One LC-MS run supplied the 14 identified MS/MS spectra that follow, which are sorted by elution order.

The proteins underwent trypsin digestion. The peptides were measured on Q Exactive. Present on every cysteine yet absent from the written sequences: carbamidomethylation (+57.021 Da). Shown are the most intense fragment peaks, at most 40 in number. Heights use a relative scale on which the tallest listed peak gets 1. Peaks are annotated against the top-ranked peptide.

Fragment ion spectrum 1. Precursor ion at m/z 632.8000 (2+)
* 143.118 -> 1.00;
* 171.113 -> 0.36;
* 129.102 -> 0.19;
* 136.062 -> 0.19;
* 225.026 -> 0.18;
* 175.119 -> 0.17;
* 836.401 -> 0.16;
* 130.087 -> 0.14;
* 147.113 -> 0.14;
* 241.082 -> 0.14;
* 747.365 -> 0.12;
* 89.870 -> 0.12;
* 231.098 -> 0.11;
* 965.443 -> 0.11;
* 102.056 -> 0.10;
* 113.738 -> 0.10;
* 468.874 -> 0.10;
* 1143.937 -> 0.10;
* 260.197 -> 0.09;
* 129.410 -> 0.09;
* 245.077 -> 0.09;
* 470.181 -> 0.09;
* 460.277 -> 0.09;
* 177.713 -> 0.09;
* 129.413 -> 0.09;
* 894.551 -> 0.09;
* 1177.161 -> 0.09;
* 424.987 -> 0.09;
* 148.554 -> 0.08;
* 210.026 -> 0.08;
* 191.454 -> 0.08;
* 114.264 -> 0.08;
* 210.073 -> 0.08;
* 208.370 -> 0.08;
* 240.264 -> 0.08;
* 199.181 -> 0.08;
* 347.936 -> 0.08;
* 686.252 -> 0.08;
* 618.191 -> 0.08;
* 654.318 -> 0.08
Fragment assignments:
- y(1), 147.113
- y(2), 260.197
- y(4), 460.277
- y(8), 836.401
- y(9), 965.443
- b(2), 171.113
- y(1)-18, 129.102
- y(1)-17, 130.087
- a(2), 143.118
- imm E, 102.056
Possible sequences:
* GIEESSSDAELK | 99%
Error: +1.9 ppm; Explained intensity: 44%; Backbone bonds with an ion: 6 of 11; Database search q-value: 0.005

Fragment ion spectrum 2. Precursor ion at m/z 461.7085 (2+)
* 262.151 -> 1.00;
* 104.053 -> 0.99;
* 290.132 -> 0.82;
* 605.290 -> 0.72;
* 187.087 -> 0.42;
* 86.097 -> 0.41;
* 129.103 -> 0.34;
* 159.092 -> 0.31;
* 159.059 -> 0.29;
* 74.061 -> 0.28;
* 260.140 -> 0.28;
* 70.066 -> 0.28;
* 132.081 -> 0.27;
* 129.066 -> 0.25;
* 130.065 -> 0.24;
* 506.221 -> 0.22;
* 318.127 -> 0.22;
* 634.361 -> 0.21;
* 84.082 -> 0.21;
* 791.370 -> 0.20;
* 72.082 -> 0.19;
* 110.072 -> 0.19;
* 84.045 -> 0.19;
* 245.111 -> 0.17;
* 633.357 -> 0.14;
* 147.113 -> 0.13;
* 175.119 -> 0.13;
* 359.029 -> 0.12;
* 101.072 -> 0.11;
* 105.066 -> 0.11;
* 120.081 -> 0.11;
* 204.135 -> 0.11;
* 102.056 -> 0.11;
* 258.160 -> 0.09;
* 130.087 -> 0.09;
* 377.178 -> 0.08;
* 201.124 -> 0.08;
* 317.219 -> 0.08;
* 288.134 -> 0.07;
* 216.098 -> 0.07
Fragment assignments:
- y(1), 175.119
- y(2), 262.151
- y(3), 377.178
- y(4), 506.221
- y(5), 605.290
- y(6), 791.370
- b(2), 318.127
- a(2), 290.132
- imm V, 72.082
- imm E-18, 84.045
- imm E, 102.056
- imm M, 104.053
- imm W, 159.092
Possible sequences:
* MWVEDSR | 99%
Error: +1.1 ppm; Explained intensity: 50%; Backbone bonds with an ion: 6 of 6; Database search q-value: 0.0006

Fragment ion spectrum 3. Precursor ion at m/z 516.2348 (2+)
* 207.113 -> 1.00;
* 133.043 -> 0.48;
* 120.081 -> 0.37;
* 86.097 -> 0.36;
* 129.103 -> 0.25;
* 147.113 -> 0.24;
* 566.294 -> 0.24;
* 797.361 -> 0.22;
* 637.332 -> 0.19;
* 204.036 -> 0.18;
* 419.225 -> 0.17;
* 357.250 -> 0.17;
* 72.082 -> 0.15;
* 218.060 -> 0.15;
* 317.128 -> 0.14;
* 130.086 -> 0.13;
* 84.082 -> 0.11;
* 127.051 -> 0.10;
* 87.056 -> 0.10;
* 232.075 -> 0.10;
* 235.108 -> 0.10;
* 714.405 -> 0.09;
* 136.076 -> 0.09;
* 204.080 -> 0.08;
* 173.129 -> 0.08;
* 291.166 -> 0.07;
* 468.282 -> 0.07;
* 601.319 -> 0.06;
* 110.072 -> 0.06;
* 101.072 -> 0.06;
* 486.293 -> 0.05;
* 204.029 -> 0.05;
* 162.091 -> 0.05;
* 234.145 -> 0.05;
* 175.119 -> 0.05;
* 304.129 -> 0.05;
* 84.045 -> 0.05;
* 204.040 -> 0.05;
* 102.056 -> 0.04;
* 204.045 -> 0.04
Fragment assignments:
- y(1), 147.113
- y(2), 234.145
- y(3), 291.166
- y(5), 419.225
- y(6), 566.294
- y(7), 637.332
- y(8), 797.361
- b(2), 235.108
- y(1)-18, 129.103
- y(1)-17, 130.086
- a(2), 207.113
- internal CA-28, 204.080
- internal CA, 232.075
- imm K-17, 84.082
- imm F, 120.081
- imm C(cam), 133.043
Possible sequences:
* SFCAFGAGSK | 99%
Error: +0.8 ppm; Explained intensity: 62%; Backbone bonds with an ion: 7 of 9; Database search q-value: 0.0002

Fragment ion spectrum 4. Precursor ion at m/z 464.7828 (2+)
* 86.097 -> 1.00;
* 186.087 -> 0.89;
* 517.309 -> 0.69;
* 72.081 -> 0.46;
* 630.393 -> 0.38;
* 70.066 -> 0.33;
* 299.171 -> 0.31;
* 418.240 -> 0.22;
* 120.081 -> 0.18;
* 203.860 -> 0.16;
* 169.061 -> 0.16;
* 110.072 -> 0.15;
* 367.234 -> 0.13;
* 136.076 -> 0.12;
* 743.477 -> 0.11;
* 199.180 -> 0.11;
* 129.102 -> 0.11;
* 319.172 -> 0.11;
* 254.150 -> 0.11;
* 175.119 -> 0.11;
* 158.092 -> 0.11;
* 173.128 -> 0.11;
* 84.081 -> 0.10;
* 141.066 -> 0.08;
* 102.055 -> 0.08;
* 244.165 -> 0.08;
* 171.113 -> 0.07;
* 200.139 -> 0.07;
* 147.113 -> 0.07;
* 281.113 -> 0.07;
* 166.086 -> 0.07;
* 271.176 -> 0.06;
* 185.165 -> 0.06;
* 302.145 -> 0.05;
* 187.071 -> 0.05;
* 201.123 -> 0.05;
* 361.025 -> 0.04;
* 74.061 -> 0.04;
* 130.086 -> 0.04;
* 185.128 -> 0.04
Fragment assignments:
- y(1), 175.119
- y(3), 319.172
- y(4), 418.240
- y(5), 517.309
- y(6), 630.393
- y(7), 743.477
- b(2), 186.087
- b(3), 299.171
- y(3)-17, 302.145
- b(2)-17, 169.061
- a(2), 158.092
- a(3), 271.176
- imm V, 72.081
- imm L/I, 86.097
Possible sequences:
* ANLIVVGSR | 99%
Error: +0.9 ppm; Explained intensity: 65%; Backbone bonds with an ion: 6 of 8; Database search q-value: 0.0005

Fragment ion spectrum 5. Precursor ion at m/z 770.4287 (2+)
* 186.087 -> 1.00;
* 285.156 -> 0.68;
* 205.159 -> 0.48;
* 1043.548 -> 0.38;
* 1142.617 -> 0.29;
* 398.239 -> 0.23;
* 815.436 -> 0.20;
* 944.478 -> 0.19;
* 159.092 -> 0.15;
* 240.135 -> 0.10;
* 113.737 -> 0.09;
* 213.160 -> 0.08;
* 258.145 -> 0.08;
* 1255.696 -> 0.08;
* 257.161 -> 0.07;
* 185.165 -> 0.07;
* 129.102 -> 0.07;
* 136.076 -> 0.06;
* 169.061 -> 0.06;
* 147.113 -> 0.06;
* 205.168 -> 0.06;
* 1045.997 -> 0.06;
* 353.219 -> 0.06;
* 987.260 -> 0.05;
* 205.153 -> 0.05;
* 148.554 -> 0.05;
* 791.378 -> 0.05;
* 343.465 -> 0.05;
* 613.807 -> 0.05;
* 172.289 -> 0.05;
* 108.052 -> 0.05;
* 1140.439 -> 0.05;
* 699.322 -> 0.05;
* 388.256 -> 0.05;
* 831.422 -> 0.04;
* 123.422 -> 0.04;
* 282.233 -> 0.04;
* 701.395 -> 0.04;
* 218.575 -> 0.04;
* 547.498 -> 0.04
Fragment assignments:
- y(1), 147.113
- y(3), 388.256
- y(6), 701.395
- y(7), 815.436
- y(8), 944.478
- y(9), 1043.548
- y(10), 1142.617
- y(11), 1255.696
- b(2), 186.087
- b(3), 285.156
- b(4), 398.239
- y(1)-18, 129.102
- y(2)-17, 258.145
- b(2)-17, 169.061
- a(3), 257.161
- internal VL-28, 185.165
- internal VL, 213.160
Possible sequences:
* ANVLVVENNAQLQK | 99%
Error: +0.8 ppm; Explained intensity: 67%; Backbone bonds with an ion: 9 of 13; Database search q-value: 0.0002

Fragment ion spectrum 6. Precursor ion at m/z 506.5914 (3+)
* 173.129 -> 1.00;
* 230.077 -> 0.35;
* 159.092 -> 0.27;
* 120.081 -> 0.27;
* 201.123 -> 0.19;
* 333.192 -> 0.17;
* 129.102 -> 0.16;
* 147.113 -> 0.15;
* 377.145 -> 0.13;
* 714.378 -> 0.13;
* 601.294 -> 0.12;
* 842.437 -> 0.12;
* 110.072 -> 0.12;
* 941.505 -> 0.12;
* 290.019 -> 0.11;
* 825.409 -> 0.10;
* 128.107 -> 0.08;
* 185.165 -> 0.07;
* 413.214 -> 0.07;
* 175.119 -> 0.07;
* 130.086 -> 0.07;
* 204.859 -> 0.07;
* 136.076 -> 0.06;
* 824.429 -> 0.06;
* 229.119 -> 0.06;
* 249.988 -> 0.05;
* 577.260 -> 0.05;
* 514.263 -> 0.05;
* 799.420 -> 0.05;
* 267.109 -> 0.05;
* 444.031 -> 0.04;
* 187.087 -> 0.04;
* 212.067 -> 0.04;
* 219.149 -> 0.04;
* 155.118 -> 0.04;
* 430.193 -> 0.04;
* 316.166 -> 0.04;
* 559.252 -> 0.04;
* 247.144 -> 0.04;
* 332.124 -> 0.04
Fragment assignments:
- y(1), 147.113
- y(3), 413.214
- y(4), 514.263
- y(5), 601.294
- y(6), 714.378
- y(7), 842.437
- y(8), 941.505
- b(2), 201.123
- b(4), 430.193
- b(5), 577.260
- y(1)-18, 129.102
- y(1)-17, 130.086
- y(7)-18, 824.429
- y(7)-17, 825.409
- b(5)-18, 559.252
- a(2), 173.129
- internal FV-28, 219.149
- internal DN, 230.077
- internal FV, 247.144
- internal HE, 267.109
- internal DNF, 377.145
- imm H, 110.072
- imm F, 120.081
Possible sequences:
* TVDNFVQLSTHEK | 99%
Error: +0.1 ppm; Explained intensity: 73%; Backbone bonds with an ion: 9 of 12; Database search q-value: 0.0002

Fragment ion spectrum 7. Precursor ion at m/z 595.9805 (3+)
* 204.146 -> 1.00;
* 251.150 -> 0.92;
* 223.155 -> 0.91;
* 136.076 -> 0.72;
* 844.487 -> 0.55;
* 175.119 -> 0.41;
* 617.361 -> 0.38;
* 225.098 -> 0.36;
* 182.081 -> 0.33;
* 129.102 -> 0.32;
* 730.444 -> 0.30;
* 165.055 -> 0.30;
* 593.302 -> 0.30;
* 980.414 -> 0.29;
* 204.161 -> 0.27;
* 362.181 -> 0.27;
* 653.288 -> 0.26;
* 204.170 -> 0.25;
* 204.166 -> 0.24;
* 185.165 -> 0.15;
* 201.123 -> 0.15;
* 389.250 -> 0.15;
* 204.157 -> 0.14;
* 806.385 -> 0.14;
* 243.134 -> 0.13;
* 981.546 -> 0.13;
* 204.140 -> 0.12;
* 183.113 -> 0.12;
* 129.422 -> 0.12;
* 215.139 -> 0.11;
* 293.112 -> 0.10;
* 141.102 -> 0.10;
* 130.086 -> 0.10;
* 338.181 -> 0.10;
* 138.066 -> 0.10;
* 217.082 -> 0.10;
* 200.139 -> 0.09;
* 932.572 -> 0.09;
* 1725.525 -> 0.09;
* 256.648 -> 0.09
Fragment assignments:
- y(1), 175.119
- y(3), 389.250
- y(5), 617.361
- y(6), 730.444
- y(7), 844.487
- y(8), 981.546
- b(2), 251.150
- b(5), 593.302
- b(3)-18, 362.181
- a(2), 223.155
- internal TL, 215.139
- internal LE, 243.134
Possible sequences:
* HLEVNPDHNIVETLR | 99%
Error: +1.5 ppm; Explained intensity: 42%; Backbone bonds with an ion: 8 of 14; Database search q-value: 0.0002

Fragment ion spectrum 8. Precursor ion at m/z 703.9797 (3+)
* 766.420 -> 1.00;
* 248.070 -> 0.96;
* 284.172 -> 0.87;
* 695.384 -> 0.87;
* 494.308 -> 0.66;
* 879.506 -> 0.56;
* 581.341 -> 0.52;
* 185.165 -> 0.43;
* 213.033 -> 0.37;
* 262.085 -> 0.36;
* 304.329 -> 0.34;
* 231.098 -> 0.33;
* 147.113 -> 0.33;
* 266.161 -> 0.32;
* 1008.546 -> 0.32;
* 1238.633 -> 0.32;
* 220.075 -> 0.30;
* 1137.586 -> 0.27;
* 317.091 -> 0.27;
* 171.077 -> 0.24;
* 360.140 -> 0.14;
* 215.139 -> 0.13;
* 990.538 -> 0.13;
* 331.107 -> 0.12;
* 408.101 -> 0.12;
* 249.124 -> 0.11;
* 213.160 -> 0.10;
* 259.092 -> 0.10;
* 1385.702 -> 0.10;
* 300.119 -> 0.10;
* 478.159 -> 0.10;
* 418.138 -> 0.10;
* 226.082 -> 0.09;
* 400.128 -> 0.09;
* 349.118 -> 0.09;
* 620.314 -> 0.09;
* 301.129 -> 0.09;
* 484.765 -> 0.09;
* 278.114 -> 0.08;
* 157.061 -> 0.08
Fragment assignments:
- y(1), 147.113
- y(2), 284.172
- y(4), 494.308
- y(5), 581.341
- y(6), 695.384
- y(7), 766.420
- y(8), 879.506
- y(9), 1008.546
- y(10), 1137.586
- y(11), 1238.633
- y(12), 1385.702
- b(2), 248.070
- b(3), 408.101
- y(2)-18, 266.161
- y(9)-18, 990.538
- a(2), 220.075
- internal TE, 231.098
- internal FT, 249.124
- internal EE, 259.092
- internal CT, 262.085
- internal CTS-18, 331.107
- internal CTS, 349.118
- internal TEE, 360.140
- internal CTSE, 478.159
Possible sequences:
* SCCTSEFTEELANSPIHK | 99%
Error: +1.4 ppm; Explained intensity: 77%; Backbone bonds with an ion: 13 of 17; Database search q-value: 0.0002

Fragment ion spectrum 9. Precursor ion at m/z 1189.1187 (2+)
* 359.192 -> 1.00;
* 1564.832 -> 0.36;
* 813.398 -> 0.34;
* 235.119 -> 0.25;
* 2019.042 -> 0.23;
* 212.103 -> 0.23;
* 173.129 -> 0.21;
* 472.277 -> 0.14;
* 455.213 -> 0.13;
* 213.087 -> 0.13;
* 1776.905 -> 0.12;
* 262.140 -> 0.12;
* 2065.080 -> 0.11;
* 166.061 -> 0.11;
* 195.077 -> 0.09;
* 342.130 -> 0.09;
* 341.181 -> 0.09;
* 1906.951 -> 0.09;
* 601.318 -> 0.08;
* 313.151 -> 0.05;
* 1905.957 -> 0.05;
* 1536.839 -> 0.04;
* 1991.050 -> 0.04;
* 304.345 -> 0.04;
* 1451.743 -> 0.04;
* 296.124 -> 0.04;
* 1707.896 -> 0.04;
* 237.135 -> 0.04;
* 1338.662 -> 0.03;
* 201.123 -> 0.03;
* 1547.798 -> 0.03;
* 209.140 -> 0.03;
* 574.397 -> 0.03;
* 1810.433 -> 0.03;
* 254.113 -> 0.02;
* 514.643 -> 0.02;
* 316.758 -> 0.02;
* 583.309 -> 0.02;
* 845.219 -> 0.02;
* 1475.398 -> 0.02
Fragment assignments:
- y(2), 262.140
- y(3), 359.192
- y(4), 472.277
- y(5), 601.318
- y(7), 813.398
- y(18), 2065.080
- b(2), 212.103
- b(3), 313.151
- b(12), 1338.662
- b(13), 1451.743
- b(14), 1564.832
- b(16), 1776.905
- b(17), 1905.957
- b(18), 2019.042
- y(3)-18, 341.181
- y(5)-18, 583.309
- b(2)-17, 195.077
- b(3)-17, 296.124
- b(14)-17, 1547.798
- a(14), 1536.839
- a(18), 1991.050
- internal PD, 213.087
- internal PDE, 342.130
- internal LPDE, 455.213
- b(17) 13C, 1906.951
Possible sequences:
* NPTPTAQTLREELLPDELPDK | 90%
Error: +2.3 ppm; Explained intensity: 80%; Backbone bonds with an ion: 9 of 20; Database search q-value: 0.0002

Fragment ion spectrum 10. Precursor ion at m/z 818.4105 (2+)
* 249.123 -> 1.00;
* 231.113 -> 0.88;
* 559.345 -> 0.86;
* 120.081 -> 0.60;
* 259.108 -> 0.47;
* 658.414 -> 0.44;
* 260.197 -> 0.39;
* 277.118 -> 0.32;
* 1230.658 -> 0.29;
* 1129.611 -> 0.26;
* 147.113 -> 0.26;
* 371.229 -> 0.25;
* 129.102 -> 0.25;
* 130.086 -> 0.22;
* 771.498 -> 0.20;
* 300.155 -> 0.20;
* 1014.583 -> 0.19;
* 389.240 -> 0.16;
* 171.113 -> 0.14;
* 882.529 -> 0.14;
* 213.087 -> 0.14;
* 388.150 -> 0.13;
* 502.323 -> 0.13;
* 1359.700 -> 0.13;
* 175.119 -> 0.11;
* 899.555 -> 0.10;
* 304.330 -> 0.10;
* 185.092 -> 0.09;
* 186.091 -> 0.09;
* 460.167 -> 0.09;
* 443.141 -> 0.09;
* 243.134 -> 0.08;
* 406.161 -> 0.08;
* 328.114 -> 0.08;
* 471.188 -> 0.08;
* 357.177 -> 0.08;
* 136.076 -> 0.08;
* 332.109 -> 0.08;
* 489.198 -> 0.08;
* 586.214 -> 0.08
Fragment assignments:
- y(1), 147.113
- y(2), 260.197
- y(3), 389.240
- y(4), 502.323
- y(5), 559.345
- y(6), 658.414
- y(7), 771.498
- y(8), 899.555
- y(9), 1014.583
- y(10), 1129.611
- y(11), 1230.658
- y(12), 1359.700
- b(2), 277.118
- b(3), 406.161
- y(1)-18, 129.102
- y(1)-17, 130.086
- y(3)-18, 371.229
- y(8)-17, 882.529
- b(2)-18, 259.108
- b(3)-18, 388.150
- b(4)-18, 489.198
- a(2), 249.123
- internal GL, 171.113
- internal LE, 243.134
- internal GLE, 300.155
- internal TDD, 332.109
- internal DQL, 357.177
- internal TDDQ, 460.167
- imm F, 120.081
Possible sequences:
* EFETDDQLVGLELK | 99%
Error: +1.5 ppm; Explained intensity: 81%; Backbone bonds with an ion: 12 of 13; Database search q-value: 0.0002

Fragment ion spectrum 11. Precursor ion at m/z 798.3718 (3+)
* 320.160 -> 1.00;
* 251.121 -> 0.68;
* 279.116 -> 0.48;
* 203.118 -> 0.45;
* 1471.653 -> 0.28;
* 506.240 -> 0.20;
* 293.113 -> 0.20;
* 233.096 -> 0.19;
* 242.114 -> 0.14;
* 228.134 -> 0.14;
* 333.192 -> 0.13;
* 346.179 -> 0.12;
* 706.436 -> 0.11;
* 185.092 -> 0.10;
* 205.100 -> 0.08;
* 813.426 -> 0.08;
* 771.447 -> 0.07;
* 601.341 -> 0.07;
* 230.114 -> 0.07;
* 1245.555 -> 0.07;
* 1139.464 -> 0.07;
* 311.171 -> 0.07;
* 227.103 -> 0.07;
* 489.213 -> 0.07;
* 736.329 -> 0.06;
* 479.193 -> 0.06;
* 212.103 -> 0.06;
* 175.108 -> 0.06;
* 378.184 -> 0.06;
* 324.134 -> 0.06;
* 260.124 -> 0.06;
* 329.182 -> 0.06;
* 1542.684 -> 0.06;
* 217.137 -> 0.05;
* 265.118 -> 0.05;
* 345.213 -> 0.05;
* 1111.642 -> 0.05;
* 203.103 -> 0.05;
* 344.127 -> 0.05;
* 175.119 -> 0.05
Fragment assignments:
- y(2), 333.192
- y(6), 813.426
- y(10), 1245.555
- y(12), 1471.653
- y(12)(2+), 736.329
- y(13), 1542.684
- b(2), 279.116
- b(3), 378.184
- b(4), 506.240
- b(4)-17, 489.213
- a(2), 251.121
- internal VQT-18, 311.171
- internal VQT, 329.182
- internal TML, 346.179
Possible sequences:
* FMVQTMLAPEGEMDHETLWK | 90%
Error: +1.4 ppm; Explained intensity: 41%; Backbone bonds with an ion: 8 of 19; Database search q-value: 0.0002

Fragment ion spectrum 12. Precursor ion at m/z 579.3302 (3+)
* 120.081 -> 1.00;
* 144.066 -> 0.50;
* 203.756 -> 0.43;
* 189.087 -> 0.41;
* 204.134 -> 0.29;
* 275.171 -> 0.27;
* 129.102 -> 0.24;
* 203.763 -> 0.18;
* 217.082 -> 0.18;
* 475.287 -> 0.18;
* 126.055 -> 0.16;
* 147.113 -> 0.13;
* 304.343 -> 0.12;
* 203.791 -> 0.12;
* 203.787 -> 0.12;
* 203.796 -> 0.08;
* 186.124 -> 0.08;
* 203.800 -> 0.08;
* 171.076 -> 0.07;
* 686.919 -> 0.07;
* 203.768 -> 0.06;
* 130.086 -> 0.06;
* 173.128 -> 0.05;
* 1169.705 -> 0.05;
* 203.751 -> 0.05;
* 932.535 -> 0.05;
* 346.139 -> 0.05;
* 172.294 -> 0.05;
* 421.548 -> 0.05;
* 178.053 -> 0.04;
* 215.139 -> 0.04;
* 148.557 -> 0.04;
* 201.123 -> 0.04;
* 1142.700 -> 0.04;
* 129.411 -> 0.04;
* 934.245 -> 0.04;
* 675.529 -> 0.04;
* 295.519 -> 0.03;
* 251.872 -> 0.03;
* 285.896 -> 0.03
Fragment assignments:
- y(1), 147.113
- y(2), 204.134
- y(3), 275.171
- y(5), 475.287
- y(13)(2+), 686.919
- b(2), 217.082
- y(1)-18, 129.102
- y(1)-17, 130.086
- y(2)-18, 186.124
- b(3)-18, 346.139
- a(2), 189.087
- internal LS-28, 173.128
- internal LS, 201.123
- internal TL, 215.139
- imm F, 120.081
Possible sequences:
* DTFGIRPLFTLSLAGK | 90%
Error: +1.1 ppm; Explained intensity: 55%; Backbone bonds with an ion: 6 of 15; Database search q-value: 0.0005

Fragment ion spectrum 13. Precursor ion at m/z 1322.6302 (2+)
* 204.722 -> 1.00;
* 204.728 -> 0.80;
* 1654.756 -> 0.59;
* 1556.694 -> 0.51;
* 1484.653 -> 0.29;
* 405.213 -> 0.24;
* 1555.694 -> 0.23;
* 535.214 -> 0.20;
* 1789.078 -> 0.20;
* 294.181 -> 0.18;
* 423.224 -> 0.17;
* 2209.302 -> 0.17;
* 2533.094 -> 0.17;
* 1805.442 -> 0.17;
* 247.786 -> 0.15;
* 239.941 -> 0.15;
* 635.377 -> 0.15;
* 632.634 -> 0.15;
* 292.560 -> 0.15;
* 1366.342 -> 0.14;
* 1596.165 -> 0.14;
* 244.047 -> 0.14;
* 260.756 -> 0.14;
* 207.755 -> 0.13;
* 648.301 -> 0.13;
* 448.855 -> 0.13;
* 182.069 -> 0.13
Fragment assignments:
- y(2), 294.181
- y(3), 423.224
- y(5), 635.377
- y(13), 1484.653
- y(14), 1555.694
- y(15), 1654.756
- b(5), 535.214
- b(6), 648.301
- y(3)-18, 405.213
Possible sequences:
* AAYNDLQTLVASTEADCADLVEFK | 90%
Error: +3.2 ppm; Explained intensity: 32%; Backbone bonds with an ion: 8 of 23; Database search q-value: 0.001

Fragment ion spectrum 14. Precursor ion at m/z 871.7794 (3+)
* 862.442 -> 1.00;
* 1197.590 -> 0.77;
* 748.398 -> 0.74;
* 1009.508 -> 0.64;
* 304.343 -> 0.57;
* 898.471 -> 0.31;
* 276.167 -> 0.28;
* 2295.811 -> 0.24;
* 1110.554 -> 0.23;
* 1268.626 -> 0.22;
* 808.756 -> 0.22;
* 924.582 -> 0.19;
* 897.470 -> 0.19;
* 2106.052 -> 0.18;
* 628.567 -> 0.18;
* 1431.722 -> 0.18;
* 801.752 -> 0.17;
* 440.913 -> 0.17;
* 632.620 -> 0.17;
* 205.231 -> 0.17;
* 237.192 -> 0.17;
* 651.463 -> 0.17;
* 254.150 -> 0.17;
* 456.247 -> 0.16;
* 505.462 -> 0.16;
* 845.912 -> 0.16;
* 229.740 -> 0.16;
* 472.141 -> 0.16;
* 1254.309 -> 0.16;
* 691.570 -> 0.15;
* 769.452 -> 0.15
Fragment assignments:
- y(2), 276.167
- y(6), 748.398
- y(7), 862.442
- y(8), 1009.508
- y(9), 1110.554
- y(10), 1197.590
- y(11), 1268.626
- b(5), 456.247
- b(9), 897.470
Possible sequences:
* VGLADIDNVFTSLASTFNPFVETR | 90%
Error: +1.6 ppm; Explained intensity: 49%; Backbone bonds with an ion: 9 of 23; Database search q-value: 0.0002